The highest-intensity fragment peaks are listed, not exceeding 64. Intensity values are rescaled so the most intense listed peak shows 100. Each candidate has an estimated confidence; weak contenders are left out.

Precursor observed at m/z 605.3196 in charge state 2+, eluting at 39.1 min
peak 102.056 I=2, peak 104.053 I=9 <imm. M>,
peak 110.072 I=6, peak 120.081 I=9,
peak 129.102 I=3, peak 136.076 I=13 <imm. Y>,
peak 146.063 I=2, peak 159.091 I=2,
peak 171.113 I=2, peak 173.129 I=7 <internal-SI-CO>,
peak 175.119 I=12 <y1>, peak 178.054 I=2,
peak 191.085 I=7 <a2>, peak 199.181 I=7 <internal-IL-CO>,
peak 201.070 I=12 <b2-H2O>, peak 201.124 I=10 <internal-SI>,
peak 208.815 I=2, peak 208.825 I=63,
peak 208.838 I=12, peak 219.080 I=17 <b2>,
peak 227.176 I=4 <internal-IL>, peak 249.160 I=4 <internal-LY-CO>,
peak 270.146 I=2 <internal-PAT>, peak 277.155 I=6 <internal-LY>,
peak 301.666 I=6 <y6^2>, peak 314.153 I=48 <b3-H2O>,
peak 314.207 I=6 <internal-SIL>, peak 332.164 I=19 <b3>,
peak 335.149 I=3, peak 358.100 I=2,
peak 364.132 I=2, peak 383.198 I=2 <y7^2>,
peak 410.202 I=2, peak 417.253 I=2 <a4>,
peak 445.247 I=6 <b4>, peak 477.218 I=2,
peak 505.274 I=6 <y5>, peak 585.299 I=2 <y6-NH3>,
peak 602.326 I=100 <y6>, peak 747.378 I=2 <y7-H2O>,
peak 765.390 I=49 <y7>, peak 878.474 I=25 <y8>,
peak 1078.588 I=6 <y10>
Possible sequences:
* MSILYPATTGR (almost certain, 99%)
Modifications: none | Molecular formula: C53H88N14O16S | Calculated monoisotopic mass: 1208.6223 Da | Error: +1.9 ppm | Explained intensity: 77% | Protein match: Uncharacterized protein (BOX15_Mlig004483g1, A0A267ELJ2) | Location: 143-153 | Order taken from the database: A7-G10

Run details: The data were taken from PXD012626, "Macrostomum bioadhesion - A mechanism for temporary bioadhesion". The sample originates from Macrostomum lignano. enzyme=trypsin. Setup: Q Exactive, HCD.